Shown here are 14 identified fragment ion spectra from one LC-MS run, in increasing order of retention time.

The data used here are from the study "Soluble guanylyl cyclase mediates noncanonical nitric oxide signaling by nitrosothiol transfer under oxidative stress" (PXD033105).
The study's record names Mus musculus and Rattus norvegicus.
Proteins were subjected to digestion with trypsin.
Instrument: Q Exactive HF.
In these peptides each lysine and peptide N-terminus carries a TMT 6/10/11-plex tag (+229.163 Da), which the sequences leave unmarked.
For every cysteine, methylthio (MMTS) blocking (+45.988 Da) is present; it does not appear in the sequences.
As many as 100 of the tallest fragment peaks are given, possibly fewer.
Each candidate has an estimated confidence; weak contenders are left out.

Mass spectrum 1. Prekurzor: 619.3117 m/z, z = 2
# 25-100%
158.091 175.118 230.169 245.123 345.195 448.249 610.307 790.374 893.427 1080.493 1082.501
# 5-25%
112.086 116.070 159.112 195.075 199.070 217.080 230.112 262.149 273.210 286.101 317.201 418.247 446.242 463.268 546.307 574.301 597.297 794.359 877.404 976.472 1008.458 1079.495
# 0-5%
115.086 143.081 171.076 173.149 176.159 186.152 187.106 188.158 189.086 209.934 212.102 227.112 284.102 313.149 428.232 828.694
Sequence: DTQTDSVSR, 99%
Precursor mass error: -4.9 ppm
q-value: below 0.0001
From protein: Protein phosphatase 1 regulatory subunit 12A (Ppp1r12a, Q10728)
Residues whose order the peaks leave open: T4-D5
Labelled peaks: 175.12 is y1, 262.15 is y2, 448.25 is y4, 893.43 is y8, 345.20 is b1, 446.24 is b2, 574.30 is b3, 790.37 is b5, 877.40 is b6, 976.47 is b7, 158.09 is y1-NH3, 245.12 is y2-NH3, 428.23 is b2-H2O, 317.20 is a1, 418.25 is a2, 546.31 is a3, 610.31 is p-H2O^2, 159.11 is int SV-CO, 187.11 is int SV, 189.09 is int TD-CO, 199.07 is int TD-H2O, 212.10 is int TQ-H2O, 217.08 is int TD, 230.11 is int TQ, 112.09 is imm(R-NH3), 230.17 is tag ion

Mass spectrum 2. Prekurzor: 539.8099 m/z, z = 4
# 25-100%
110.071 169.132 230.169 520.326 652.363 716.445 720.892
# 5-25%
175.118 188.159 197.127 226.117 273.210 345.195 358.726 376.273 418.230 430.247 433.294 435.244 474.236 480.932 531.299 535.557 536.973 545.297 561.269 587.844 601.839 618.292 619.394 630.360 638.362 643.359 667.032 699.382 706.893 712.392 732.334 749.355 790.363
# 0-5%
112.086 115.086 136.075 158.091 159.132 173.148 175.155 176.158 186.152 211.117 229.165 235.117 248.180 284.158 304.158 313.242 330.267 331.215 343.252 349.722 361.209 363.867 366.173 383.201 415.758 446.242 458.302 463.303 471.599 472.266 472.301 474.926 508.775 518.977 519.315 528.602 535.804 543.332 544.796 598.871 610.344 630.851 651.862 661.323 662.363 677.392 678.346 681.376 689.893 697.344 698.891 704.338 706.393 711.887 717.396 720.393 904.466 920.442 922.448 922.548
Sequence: DESGNKITHPVSGK, 99%
Precursor mass error: -4.7 ppm
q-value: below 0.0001
Residues whose order the peaks leave open: none
Labelled peaks: 376.27 is y1, 433.29 is y2, 520.33 is y3, 619.39 is y4, 716.45 is y5, 358.73 is y5^2, 345.20 is b1, 474.24 is b2, 561.27 is b3, 618.29 is b4, 732.33 is b5, 545.30 is b6^2, 601.84 is b7^2, 652.36 is b8^2, 720.89 is b9^2, 480.93 is b9^3, 349.72 is y5-H2O^2, 643.36 is b8-H2O^2, 711.89 is b9-H2O^2, 446.24 is a2, 704.34 is a5, 535.56 is p-NH3^4, 169.13 is int PV-CO, 197.13 is int PV, 235.12 is int HP, 284.16 is int PVS, 110.07 is imm(H), 230.17 is tag ion, 535.80 is p-NH3^4 M+1

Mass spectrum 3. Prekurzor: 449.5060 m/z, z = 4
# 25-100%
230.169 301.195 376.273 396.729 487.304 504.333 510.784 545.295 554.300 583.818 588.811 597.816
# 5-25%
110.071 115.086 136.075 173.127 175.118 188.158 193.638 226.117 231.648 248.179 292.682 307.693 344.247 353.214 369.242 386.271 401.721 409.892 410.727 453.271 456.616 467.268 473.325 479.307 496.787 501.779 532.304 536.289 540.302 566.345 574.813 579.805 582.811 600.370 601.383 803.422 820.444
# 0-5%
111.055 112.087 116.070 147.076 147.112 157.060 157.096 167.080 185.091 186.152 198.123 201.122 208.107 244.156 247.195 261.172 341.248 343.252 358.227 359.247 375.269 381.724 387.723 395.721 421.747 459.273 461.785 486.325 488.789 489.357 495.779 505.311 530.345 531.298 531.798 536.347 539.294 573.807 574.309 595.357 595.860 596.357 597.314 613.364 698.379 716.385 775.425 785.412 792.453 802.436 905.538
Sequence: RYPSSISSSPQK, 99%
Precursor mass error: -5.1 ppm
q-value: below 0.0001
Residues whose order the peaks leave open: Y2-S4
Labelled peaks: 376.27 is y1, 504.33 is y2, 601.38 is y3, 301.20 is y3^2, 531.80 is y8^2, 386.27 is b1, 193.64 is b1^2, 820.44 is b5, 410.73 is b5^2, 467.27 is b6^2, 510.78 is b7^2, 554.30 is b8^2, 597.82 is b9^2, 359.25 is y1-NH3, 487.30 is y2-NH3, 244.16 is y2-NH3^2, 292.68 is y3-NH3^2, 532.30 is b2-NH3, 716.39 is b4-NH3, 802.44 is b5-H2O, 803.42 is b5-NH3, 401.72 is b5-H2O^2, 501.78 is b7-H2O^2, 545.30 is b8-H2O^2, 588.81 is b9-H2O^2, 792.45 is a5, 157.10 is int PS-CO, 167.08 is int PS-H2O, 173.13 is int SI-CO, 185.09 is int PS, 198.12 is int PQ-CO, 201.12 is int SI, 226.12 is int PQ, 112.09 is imm(R-NH3), 136.08 is imm(Y), 230.17 is tag ion

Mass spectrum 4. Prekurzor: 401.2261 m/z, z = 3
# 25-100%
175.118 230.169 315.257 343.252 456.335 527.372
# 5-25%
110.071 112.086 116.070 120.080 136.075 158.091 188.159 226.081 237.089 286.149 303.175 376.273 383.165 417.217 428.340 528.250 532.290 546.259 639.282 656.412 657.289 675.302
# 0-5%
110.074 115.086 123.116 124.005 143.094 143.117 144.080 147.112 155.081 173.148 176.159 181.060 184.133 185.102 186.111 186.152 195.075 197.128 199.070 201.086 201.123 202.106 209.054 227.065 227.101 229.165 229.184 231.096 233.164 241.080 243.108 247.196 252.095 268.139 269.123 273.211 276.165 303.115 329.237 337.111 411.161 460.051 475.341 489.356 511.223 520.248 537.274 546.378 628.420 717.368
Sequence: LLAEENQR, 99%
Precursor mass error: -8.4 ppm
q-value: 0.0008
Residues whose order the peaks leave open: none
Labelled peaks: 175.12 is y1, 303.18 is y2, 417.22 is y3, 546.26 is y4, 675.30 is y5, 343.25 is b1, 456.34 is b2, 527.37 is b3, 656.41 is b4, 158.09 is y1-NH3, 286.15 is y2-NH3, 528.25 is y4-H2O, 657.29 is y5-H2O, 315.26 is a1, 428.34 is a2, 628.42 is a4, 201.09 is int AE, 243.11 is int NQ, 112.09 is imm(R-NH3), 230.17 is tag ion

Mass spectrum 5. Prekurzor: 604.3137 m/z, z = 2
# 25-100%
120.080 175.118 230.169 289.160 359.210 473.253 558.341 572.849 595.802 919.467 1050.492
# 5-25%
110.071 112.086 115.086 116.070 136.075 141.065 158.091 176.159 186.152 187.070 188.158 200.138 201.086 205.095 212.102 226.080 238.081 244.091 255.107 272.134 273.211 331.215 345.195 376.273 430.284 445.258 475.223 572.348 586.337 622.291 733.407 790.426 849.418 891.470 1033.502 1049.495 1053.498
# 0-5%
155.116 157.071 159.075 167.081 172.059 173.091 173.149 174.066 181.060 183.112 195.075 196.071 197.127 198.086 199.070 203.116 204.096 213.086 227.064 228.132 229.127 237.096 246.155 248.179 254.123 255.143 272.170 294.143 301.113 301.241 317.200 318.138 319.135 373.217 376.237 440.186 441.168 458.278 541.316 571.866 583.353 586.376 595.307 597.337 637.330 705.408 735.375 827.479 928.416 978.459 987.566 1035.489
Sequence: ENIFGENR, 99%
Precursor mass error: -5.6 ppm
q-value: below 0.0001
From protein: Protein kinase C delta type (Prkcd, P09215)
Residues whose order the peaks leave open: none
Labelled peaks: 175.12 is y1, 289.16 is y2, 475.22 is y4, 622.29 is y5, 735.38 is y6, 849.42 is y7, 359.21 is b1, 473.25 is b2, 586.34 is b3, 733.41 is b4, 790.43 is b5, 919.47 is b6, 1033.50 is b7, 158.09 is y1-NH3, 272.13 is y2-NH3, 331.22 is a1, 445.26 is a2, 558.34 is a3, 705.41 is a4, 891.47 is a6, 595.31 is p-H2O^2, 595.80 is p-NH3^2, 159.08 is int GE-CO, 187.07 is int GE, 200.14 is int NI-CO, 205.10 is int FG, 226.08 is int EN-H2O, 228.13 is int NI, 244.09 is int EN, 301.11 is int GEN, 112.09 is imm(R-NH3), 120.08 is imm(F), 230.17 is tag ion

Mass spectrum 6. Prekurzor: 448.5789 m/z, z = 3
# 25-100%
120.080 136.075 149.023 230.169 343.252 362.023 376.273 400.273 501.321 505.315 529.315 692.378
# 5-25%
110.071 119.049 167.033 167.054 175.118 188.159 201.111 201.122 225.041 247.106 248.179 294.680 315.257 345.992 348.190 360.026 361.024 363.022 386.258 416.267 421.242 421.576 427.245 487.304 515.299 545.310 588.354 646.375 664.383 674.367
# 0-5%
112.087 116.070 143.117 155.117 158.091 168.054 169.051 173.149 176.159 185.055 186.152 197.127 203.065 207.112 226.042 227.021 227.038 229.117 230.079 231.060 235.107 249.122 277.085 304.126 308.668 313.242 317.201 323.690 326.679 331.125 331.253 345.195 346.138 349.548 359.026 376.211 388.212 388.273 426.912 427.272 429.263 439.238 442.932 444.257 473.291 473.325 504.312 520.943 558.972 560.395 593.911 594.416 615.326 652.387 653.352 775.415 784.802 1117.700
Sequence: LGEYM[Oxidation]EK, 98%
Precursor mass error: -4.4 ppm
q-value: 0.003
Residues whose order the peaks leave open: none
Labelled peaks: 376.27 is y1, 505.32 is y2, 326.68 is y3^2, 343.25 is b1, 400.27 is b2, 529.32 is b3, 692.38 is b4, 487.30 is y2-H2O, 588.35 is y3-CH4SO, 294.68 is y3-CH4SO^2, 674.37 is b4-H2O, 775.42 is b5-CH4SO, 315.26 is a1, 501.32 is a3, 664.38 is a4, 427.25 is p-CH4SO^3, 277.09 is int M[Oxidation]E, 136.08 is imm(Y), 230.17 is tag ion

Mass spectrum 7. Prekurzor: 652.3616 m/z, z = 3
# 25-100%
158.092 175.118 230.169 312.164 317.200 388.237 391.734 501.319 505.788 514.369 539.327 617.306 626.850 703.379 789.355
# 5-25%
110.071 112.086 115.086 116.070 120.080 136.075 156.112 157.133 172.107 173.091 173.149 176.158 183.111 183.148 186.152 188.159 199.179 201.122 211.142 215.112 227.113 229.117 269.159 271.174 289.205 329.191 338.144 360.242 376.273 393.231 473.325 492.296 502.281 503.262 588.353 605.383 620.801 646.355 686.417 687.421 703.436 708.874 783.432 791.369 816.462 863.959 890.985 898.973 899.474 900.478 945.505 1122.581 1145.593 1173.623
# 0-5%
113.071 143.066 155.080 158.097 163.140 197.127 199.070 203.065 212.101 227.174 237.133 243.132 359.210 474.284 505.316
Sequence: SAISDIEVESRPLPGR, 99%
Precursor mass error: -2.9 ppm
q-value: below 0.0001
Residues whose order the peaks leave open: V8-E9, S10-R11, P12-L13, P14-G15
Labelled peaks: 175.12 is y1, 329.19 is y3, 539.33 is y5, 391.73 is y7^2, 505.79 is y9^2, 626.85 is y11^2, 317.20 is b1, 388.24 is b2, 501.32 is b3, 588.35 is b4, 703.38 is b5, 816.46 is b6, 945.51 is b7, 1173.62 is b9, 708.87 is b11^2, 890.99 is b15^2, 158.09 is y1-NH3, 215.11 is y2-NH3, 312.16 is y3-NH3, 1122.58 is y10-NH3, 289.21 is a1, 360.24 is a2, 473.33 is a3, 646.36 is p-H2O^3, 155.08 is int PG, 183.11 is int IS-H2O, 183.15 is int PL-CO, 201.12 is int IS, 203.07 is int SD, 211.14 is int PL, 229.12 is int DI, 243.13 is int IE, 112.09 is imm(R-NH3), 230.17 is tag ion

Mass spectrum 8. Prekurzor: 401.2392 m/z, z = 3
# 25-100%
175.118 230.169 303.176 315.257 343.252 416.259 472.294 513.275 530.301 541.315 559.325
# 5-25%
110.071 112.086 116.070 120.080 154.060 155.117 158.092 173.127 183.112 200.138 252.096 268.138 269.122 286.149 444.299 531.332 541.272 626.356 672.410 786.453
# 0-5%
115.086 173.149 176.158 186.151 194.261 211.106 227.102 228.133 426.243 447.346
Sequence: LESLNIQR, 99%
Precursor mass error: -5.9 ppm
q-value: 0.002
Residues whose order the peaks leave open: none
Labelled peaks: 175.12 is y1, 303.18 is y2, 416.26 is y3, 530.30 is y4, 343.25 is b1, 472.29 is b2, 559.33 is b3, 672.41 is b4, 786.45 is b5, 158.09 is y1-NH3, 286.15 is y2-NH3, 513.28 is y4-NH3, 626.36 is y5-NH3, 541.32 is b3-H2O, 315.26 is a1, 444.30 is a2, 531.33 is a3, 200.14 is int LN-CO, 228.13 is int LN, 112.09 is imm(R-NH3), 230.17 is tag ion

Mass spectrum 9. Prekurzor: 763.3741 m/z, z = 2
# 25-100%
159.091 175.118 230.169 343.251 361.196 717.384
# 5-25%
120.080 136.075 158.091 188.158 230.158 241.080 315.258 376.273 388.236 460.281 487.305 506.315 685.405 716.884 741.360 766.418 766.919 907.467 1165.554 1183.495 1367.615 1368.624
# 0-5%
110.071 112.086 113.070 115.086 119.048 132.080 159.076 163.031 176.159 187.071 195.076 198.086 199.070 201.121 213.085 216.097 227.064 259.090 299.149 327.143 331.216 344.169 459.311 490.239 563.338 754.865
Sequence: LYGTNEEEWR, 99%
Precursor mass error: -4.9 ppm
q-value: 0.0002
Residues whose order the peaks leave open: T4-E6
Labelled peaks: 175.12 is y1, 361.20 is y2, 490.24 is y3, 1183.50 is y9, 343.25 is b1, 506.32 is b2, 563.34 is b3, 907.47 is b6, 1165.55 is b8, 158.09 is y1-NH3, 344.17 is y2-NH3, 315.26 is a1, 754.87 is p-NH3^2, 159.08 is int GT, 198.09 is int TN-H2O, 216.10 is int TN, 241.08 is int EE-H2O, 259.09 is int EE, 112.09 is imm(R-NH3), 136.08 is imm(Y), 159.09 is imm(W), 230.17 is tag ion

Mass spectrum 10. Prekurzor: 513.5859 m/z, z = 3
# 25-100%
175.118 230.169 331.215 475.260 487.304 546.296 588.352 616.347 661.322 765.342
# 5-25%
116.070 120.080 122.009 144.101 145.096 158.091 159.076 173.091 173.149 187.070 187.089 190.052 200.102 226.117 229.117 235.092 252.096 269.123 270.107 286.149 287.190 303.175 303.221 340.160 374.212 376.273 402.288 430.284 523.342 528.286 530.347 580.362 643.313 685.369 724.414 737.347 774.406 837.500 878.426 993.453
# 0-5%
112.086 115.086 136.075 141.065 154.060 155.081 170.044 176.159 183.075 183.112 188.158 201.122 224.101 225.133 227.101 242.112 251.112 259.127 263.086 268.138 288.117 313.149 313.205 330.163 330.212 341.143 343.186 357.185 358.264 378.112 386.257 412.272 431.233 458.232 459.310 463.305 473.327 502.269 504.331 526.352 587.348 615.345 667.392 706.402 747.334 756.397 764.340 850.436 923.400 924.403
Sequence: TVGECLDATAQR, 99%
Precursor mass error: -4.7 ppm
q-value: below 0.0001
Residues whose order the peaks leave open: none
Labelled peaks: 175.12 is y1, 303.18 is y2, 374.21 is y3, 475.26 is y4, 546.30 is y5, 661.32 is y6, 774.41 is y7, 923.40 is y8, 331.22 is b1, 430.28 is b2, 487.30 is b3, 616.35 is b4, 765.34 is b5, 878.43 is b6, 993.45 is b7, 158.09 is y1-NH3, 286.15 is y2-NH3, 357.19 is y3-NH3, 458.23 is y4-NH3, 528.29 is y5-H2O, 643.31 is y6-H2O, 756.40 is y7-H2O, 412.27 is b2-H2O, 747.33 is b5-H2O, 303.22 is a1, 402.29 is a2, 459.31 is a3, 588.35 is a4, 737.35 is a5, 850.44 is a6, 145.10 is int AT-CO, 155.08 is int AT-H2O, 159.08 is int GE-CO, 173.09 is int AT, 187.07 is int GE, 200.10 is int AQ, 201.12 is int LD-CO, 229.12 is int LD, 235.09 is int CL-CO, 263.09 is int CL, 270.11 is int DAT-H2O, 288.12 is int DAT, 378.11 is int CLD, 112.09 is imm(R-NH3), 230.17 is tag ion, 924.40 is y8 M+1

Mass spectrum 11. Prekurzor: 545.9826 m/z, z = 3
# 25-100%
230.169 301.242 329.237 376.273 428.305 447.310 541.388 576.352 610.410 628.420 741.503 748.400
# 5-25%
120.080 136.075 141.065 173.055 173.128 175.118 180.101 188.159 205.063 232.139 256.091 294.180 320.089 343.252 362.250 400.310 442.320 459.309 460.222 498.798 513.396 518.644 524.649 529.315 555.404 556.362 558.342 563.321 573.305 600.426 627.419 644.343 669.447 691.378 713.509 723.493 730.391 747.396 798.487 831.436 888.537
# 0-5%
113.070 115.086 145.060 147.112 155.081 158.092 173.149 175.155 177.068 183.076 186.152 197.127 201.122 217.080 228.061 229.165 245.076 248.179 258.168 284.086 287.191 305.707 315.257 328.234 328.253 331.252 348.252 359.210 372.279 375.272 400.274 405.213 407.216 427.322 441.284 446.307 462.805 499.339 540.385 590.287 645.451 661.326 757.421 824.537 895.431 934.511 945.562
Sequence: VVLSLM[Oxidation]GDEAK, 99%
Precursor mass error: -3.6 ppm
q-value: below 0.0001
From protein: A-kinase anchor protein 1, mitochondrial (Akap1, O88884)
Residues whose order the peaks leave open: none
Labelled peaks: 376.27 is y1, 447.31 is y2, 576.35 is y3, 691.38 is y4, 748.40 is y5, 895.43 is y6, 329.24 is b1, 428.31 is b2, 541.39 is b3, 628.42 is b4, 741.50 is b5, 888.54 is b6, 945.56 is b7, 558.34 is y3-H2O, 730.39 is y5-H2O, 831.44 is y6-CH4SO, 610.41 is b4-H2O, 723.49 is b5-H2O, 824.54 is b6-CH4SO, 301.24 is a1, 400.31 is a2, 513.40 is a3, 600.43 is a4, 713.51 is a5, 524.65 is p-CH4SO^3, 145.06 is int GD-CO, 173.06 is int GD, 173.13 is int LS-CO, 177.07 is int M[Oxidation]G-CO, 201.12 is int LS, 205.06 is int M[Oxidation]G, 217.08 is int DE-CO, 245.08 is int DE, 320.09 is int M[Oxidation]GD, 230.17 is tag ion

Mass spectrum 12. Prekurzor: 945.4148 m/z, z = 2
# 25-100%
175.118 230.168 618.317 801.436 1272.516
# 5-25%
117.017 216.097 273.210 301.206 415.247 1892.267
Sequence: ANPYECGFDPTSSAR, 90%
Precursor mass error: -7.2 ppm
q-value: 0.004
Residues whose order the peaks leave open: P3-D9, P10-A14
Labelled peaks: 175.12 is y1, 618.32 is y6, 301.21 is b1, 415.25 is b2, 1272.52 is b9, 273.21 is a1, 230.17 is tag ion

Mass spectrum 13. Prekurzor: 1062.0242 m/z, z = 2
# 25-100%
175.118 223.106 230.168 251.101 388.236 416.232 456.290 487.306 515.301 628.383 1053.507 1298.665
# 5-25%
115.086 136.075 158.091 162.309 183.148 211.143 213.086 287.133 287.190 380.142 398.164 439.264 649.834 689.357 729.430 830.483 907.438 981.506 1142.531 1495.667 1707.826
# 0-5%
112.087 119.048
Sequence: GEVITTYCPANNEPIAR, 99%
Precursor mass error: -2.4 ppm
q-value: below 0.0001
Residues whose order the peaks leave open: Y7-C8, P9-E13, P14-A16
Labelled peaks: 175.12 is y1, 456.29 is y4, 981.51 is y9, 1495.67 is y13, 287.19 is b1, 416.23 is b2, 515.30 is b3, 628.38 is b4, 729.43 is b5, 830.48 is b6, 1142.53 is b8, 158.09 is y1-NH3, 439.26 is y4-NH3, 388.24 is a2, 487.31 is a3, 1053.51 is p-NH3^2, 183.15 is int PI-CO, 211.14 is int PI, 112.09 is imm(R-NH3), 136.08 is imm(Y), 230.17 is tag ion

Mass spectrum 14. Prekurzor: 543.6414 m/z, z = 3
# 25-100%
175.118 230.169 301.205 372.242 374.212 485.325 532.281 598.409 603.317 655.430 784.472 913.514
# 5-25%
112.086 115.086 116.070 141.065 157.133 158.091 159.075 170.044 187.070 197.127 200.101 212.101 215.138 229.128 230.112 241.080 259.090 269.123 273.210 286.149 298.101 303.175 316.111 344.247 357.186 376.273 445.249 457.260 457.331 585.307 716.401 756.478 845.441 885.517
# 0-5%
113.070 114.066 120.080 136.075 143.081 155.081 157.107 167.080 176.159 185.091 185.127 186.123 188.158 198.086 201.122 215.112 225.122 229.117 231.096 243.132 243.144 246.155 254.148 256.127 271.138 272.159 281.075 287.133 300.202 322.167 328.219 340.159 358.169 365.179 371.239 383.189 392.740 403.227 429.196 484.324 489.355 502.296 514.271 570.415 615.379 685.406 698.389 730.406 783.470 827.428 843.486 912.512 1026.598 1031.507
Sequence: AALLGEELASAAGAR, 99%
Precursor mass error: -4.4 ppm
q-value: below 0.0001
Residues whose order the peaks leave open: none
Labelled peaks: 175.12 is y1, 246.16 is y2, 303.18 is y3, 374.21 is y4, 445.25 is y5, 532.28 is y6, 603.32 is y7, 716.40 is y8, 845.44 is y9, 1031.51 is y11, 301.21 is b1, 372.24 is b2, 485.33 is b3, 598.41 is b4, 655.43 is b5, 784.47 is b6, 913.51 is b7, 1026.60 is b8, 157.11 is y1-H2O, 158.09 is y1-NH3, 229.13 is y2-NH3, 286.15 is y3-NH3, 357.19 is y4-NH3, 514.27 is y6-H2O, 585.31 is y7-H2O, 698.39 is y8-H2O, 827.43 is y9-H2O, 273.21 is a1, 344.25 is a2, 457.33 is a3, 570.42 is a4, 756.48 is a6, 885.52 is a7, 115.09 is int AA-CO, 141.07 is int AS-H2O, 143.08 is int AA, 157.13 is int AL-CO, 159.08 is int AS, 185.13 is int AL, 187.07 is int GE, 200.10 is int AAG, 212.10 is int ASA-H2O, 215.14 is int EL-CO, 225.12 is int EL-H2O, 230.11 is int ASA, 231.10 is int EE-CO, 241.08 is int EE-H2O, 243.13 is int EL, 254.15 is int LAS-H2O, 259.09 is int EE, 271.14 is int AAGA, 272.16 is int LAS, 287.13 is int SAAG, 298.10 is int GEE-H2O, 316.11 is int GEE, 429.20 is int LGEE, 112.09 is imm(R-NH3), 230.17 is tag ion